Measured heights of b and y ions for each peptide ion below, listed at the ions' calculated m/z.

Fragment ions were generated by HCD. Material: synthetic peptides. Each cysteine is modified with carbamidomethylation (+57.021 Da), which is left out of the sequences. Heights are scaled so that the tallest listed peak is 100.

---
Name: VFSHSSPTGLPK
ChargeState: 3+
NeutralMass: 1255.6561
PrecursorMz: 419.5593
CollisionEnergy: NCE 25
mz: [147.113, 236.121, 244.166, 247.144, 279.637, 306.689, 323.153, 357.250, 414.271, 462.251, 471.235, 505.767, 515.319, 558.267, 579.301, 612.372, 645.299, 699.404, 786.436, 900.421, 923.495]
I: [3, 1, 42, 6, 2, 17, 1, 2, 12, 37, 2, 54, 9, 2, 100, 19, 6, 10, 23, 2, 2]
ann: ["y(1)", "b(4)^2", "y(2)", "b(2)", "b(5)^2", "y(6)^2", "b(6)^2", "y(3)", "y(4)", "y(9)^2", "b(4)", "y(10)^2", "y(5)", "b(5)", "y(11)^2", "y(6)", "b(6)", "y(7)", "y(8)", "b(9)", "y(9)"]

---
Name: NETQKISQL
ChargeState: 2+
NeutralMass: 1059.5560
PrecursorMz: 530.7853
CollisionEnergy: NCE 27
mz: [132.102, 244.093, 260.160, 345.140, 347.193, 401.209, 409.243, 460.277, 465.238, 473.199, 473.764, 588.372, 601.294, 714.378, 716.430, 801.410, 817.478, 929.469, 946.520]
I: [17, 79, 12, 12, 13, 4, 6, 4, 6, 6, 3, 26, 7, 25, 29, 19, 100, 12, 3]
ann: ["y(1)", "b(2)", "y(2)", "b(3)", "y(3)", "b(7)^2", "y(7)^2", "y(4)", "b(8)^2", "b(4)", "y(8)^2", "y(5)", "b(5)", "b(6)", "y(6)", "b(7)", "y(7)", "b(8)", "y(8)"]

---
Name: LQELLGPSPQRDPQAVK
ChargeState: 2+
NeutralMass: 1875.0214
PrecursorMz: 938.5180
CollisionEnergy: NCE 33
mz: [147.113, 242.150, 246.181, 317.218, 371.193, 445.277, 484.277, 542.330, 597.361, 611.831, 640.341, 654.382, 657.357, 667.857, 696.883, 716.383, 753.425, 780.412, 813.458, 815.931, 817.947, 838.467, 865.465, 881.976, 1038.569, 1125.601, 1219.679, 1222.654, 1279.675, 1334.706, 1392.759, 1505.844, 1559.818, 1630.855, 1634.886, 1729.923]
I: [15, 41, 15, 19, 65, 1, 33, 100, 6, 5, 12, 4, 2, 2, 9, 1, 9, 6, 4, 10, 10, 2, 5, 5, 13, 4, 5, 34, 62, 91, 20, 7, 8, 8, 6, 4]
ann: ["y(1)", "b(2)", "y(2)", "y(3)", "b(3)", "y(4)", "b(4)", "y(5)", "b(5)", "y(11)^2", "y(12)^2", "b(6)", "y(6)", "b(12)^2", "y(13)^2", "b(13)^2", "y(14)^2", "b(14)^2", "y(7)", "b(15)^2", "y(15)^2", "b(8)", "b(16)^2", "y(16)^2", "y(9)", "y(10)", "b(11)", "y(11)", "y(12)", "b(12)", "y(13)", "y(14)", "b(14)", "b(15)", "y(15)", "b(16)"]

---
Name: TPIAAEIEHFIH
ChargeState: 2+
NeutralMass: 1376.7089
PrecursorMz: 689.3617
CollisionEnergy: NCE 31
mz: [156.077, 199.108, 269.161, 312.192, 383.229, 398.211, 416.229, 454.266, 462.732, 481.751, 498.251, 533.769, 553.288, 555.285, 583.309, 590.311, 611.827, 638.838, 682.331, 696.393, 795.415, 825.435, 924.457, 962.494, 995.495, 1066.532, 1109.563, 1179.616, 1222.647, 1276.668]
I: [100, 37, 22, 41, 40, 6, 14, 14, 2, 16, 8, 17, 21, 14, 14, 19, 2, 48, 17, 6, 22, 8, 26, 10, 48, 67, 17, 27, 22, 1]
ann: ["y(1)", "b(2)", "y(2)", "b(3)", "b(4)", "y(6)^2", "y(3)", "b(5)", "y(7)^2", "b(9)^2", "y(8)^2", "y(9)^2", "y(4)", "b(10)^2", "b(6)", "y(10)^2", "b(11)^2", "y(11)^2", "y(5)", "b(7)", "y(6)", "b(8)", "y(7)", "b(9)", "y(8)", "y(9)", "b(10)", "y(10)", "b(11)", "y(11)"]

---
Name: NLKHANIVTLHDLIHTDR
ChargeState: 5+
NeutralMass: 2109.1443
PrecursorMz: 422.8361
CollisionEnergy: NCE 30
mz: [175.119, 228.134, 247.148, 264.630, 282.666, 290.146, 321.172, 336.174, 339.688, 373.868, 377.714, 391.194, 396.230, 407.551, 435.227, 440.574, 445.764, 452.918, 478.268, 490.612, 493.288, 496.288, 503.757, 528.253, 560.299, 564.325, 585.648, 610.823, 628.346, 641.337, 660.357, 678.873, 716.899, 735.415, 754.421, 773.920, 791.452, 809.439, 869.448, 1006.506, 1119.591, 1220.638]
I: [33, 7, 3, 21, 7, 8, 6, 22, 9, 6, 1, 56, 8, 12, 24, 5, 3, 8, 1, 1, 4, 3, 100, 57, 18, 13, 13, 49, 3, 31, 19, 6, 1, 2, 30, 2, 3, 1, 44, 12, 1, 1]
ann: ["y(1)", "b(2)", "b(4)^2", "y(4)^2", "b(5)^2", "y(2)", "y(5)^2", "y(8)^3", "b(6)^2", "y(9)^3", "y(6)^2", "y(3)", "b(7)^2", "y(10)^3", "y(7)^2", "y(11)^3", "b(8)^2", "b(12)^3", "y(12)^3", "b(13)^3", "b(4)", "b(9)^2", "y(8)^2", "y(4)", "y(9)^2", "b(5)", "y(15)^3", "y(10)^2", "y(16)^3", "y(5)", "y(11)^2", "b(12)^2", "y(12)^2", "b(13)^2", "y(6)", "y(13)^2", "b(7)", "y(14)^2", "y(7)", "y(8)", "y(9)", "y(10)"]

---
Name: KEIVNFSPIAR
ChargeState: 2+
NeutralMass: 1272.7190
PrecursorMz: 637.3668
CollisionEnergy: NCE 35
mz: [175.119, 246.156, 258.145, 371.229, 456.293, 470.297, 543.325, 584.340, 690.393, 731.409, 804.436, 818.441, 903.505, 915.493, 1016.589, 1145.631]
I: [22, 4, 19, 21, 22, 11, 36, 2, 40, 3, 100, 2, 86, 3, 64, 40]
ann: ["y(1)", "y(2)", "b(2)", "b(3)", "y(4)", "b(4)", "y(5)", "b(5)", "y(6)", "b(6)", "y(7)", "b(7)", "y(8)", "b(8)", "y(9)", "y(10)"]

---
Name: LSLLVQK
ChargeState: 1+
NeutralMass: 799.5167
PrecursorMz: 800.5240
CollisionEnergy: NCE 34
mz: [147.113, 201.123, 275.171, 314.207, 374.240, 427.292, 487.324, 526.360, 600.408, 654.419, 687.440]
I: [13, 20, 54, 100, 56, 59, 24, 17, 13, 3, 7]
ann: ["y(1)", "b(2)", "y(2)", "b(3)", "y(3)", "b(4)", "y(4)", "b(5)", "y(5)", "b(6)", "y(6)"]

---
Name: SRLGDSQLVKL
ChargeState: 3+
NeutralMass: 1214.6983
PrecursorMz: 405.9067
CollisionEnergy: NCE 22
mz: [132.102, 236.678, 244.140, 260.197, 265.140, 300.708, 308.656, 344.224, 357.224, 359.265, 372.685, 414.246, 429.227, 472.349, 478.762, 529.273, 542.809, 600.408, 616.305, 687.440, 744.363, 857.448, 956.516]
I: [17, 12, 12, 48, 9, 4, 26, 7, 5, 67, 21, 9, 9, 100, 2, 65, 2, 9, 33, 2, 57, 9, 10]
ann: ["y(1)", "y(4)^2", "b(2)", "y(2)", "b(5)^2", "y(5)^2", "b(6)^2", "y(6)^2", "b(3)", "y(3)", "b(7)^2", "b(4)", "b(8)^2", "y(4)", "b(9)^2", "b(5)", "b(10)^2", "y(5)", "b(6)", "y(6)", "b(7)", "b(8)", "b(9)"]

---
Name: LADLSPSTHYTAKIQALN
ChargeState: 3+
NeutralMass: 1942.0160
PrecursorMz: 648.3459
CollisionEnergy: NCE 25
mz: [133.061, 185.128, 246.145, 300.155, 413.239, 445.241, 500.271, 630.341, 673.857, 722.383, 765.899, 813.928, 822.441, 849.446, 858.504, 879.955, 905.989, 915.473, 1021.568, 1158.627]
I: [9, 40, 2, 37, 5, 7, 7, 2, 5, 53, 56, 14, 26, 5, 5, 100, 5, 49, 5, 7]
ann: ["y(1)", "b(2)", "y(2)", "b(3)", "b(4)", "y(4)", "b(5)", "y(11)^2", "y(12)^2", "y(13)^2", "y(14)^2", "b(15)^2", "y(15)^2", "b(16)^2", "y(8)", "y(16)^2", "b(17)^2", "y(17)^2", "y(9)", "y(10)"]

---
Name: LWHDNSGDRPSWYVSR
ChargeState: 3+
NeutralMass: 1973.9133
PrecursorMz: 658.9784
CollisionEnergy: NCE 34
mz: [175.119, 300.171, 361.219, 437.230, 447.727, 524.283, 525.778, 552.257, 611.802, 655.318, 710.362, 712.339, 753.331, 769.853, 797.394, 807.858, 838.382, 857.392, 894.447, 931.422, 1050.548]
I: [23, 6, 5, 12, 3, 7, 33, 2, 8, 16, 4, 72, 3, 100, 6, 1, 90, 4, 29, 9, 3]
ann: ["y(1)", "b(2)", "y(3)", "b(3)", "y(7)^2", "y(4)", "y(8)^2", "b(4)", "y(10)^2", "y(11)^2", "y(5)", "y(12)^2", "b(6)", "y(13)^2", "y(6)", "b(13)^2", "y(14)^2", "b(14)^2", "y(7)", "y(15)^2", "y(8)"]

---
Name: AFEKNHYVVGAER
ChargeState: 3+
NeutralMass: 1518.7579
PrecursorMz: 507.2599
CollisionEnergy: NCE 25
mz: [175.119, 219.113, 266.148, 304.162, 315.682, 348.155, 364.180, 375.199, 397.214, 432.220, 445.711, 465.743, 495.246, 522.765, 531.289, 544.780, 573.291, 586.812, 590.293, 630.357, 651.333, 673.330, 724.868, 727.352, 793.420, 890.416, 930.479, 989.484]
I: [11, 23, 4, 1, 1, 4, 22, 4, 4, 62, 57, 2, 56, 8, 100, 17, 2, 15, 2, 61, 56, 5, 9, 39, 10, 4, 1, 2]
ann: ["y(1)", "b(2)", "y(5)^2", "y(2)", "y(6)^2", "b(3)", "b(6)^2", "y(3)", "y(7)^2", "y(4)", "b(7)^2", "y(8)^2", "b(8)^2", "y(9)^2", "y(5)", "b(9)^2", "b(10)^2", "y(10)^2", "b(5)", "y(6)", "y(11)^2", "b(12)^2", "y(12)^2", "b(6)", "y(7)", "b(7)", "y(8)", "b(8)"]

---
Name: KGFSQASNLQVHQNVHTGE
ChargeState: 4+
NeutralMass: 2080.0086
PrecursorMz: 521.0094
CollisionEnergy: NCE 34
mz: [148.060, 186.124, 205.082, 274.645, 306.130, 310.164, 333.192, 353.680, 420.224, 443.188, 461.212, 467.243, 510.746, 542.257, 548.283, 574.776, 619.320, 626.319, 631.318, 649.336, 656.300, 688.339, 706.352, 731.855, 767.374, 784.358, 820.395, 921.417, 1020.486, 1148.544]
I: [63, 6, 18, 18, 32, 9, 31, 7, 51, 52, 47, 4, 48, 15, 100, 22, 72, 7, 55, 4, 21, 67, 21, 53, 33, 27, 20, 48, 27, 4]
ann: ["y(1)", "b(2)", "y(2)", "b(5)^2", "y(3)", "b(6)^2", "b(3)", "b(7)^2", "b(4)", "y(4)", "y(8)^2", "b(9)^2", "y(9)^2", "y(5)", "b(5)", "y(10)^2", "b(6)", "b(17)^3", "y(11)^2", "b(12)^2", "y(6)", "y(12)^2", "b(7)", "y(13)^2", "y(14)^2", "y(7)", "b(8)", "y(8)", "y(9)", "y(10)"]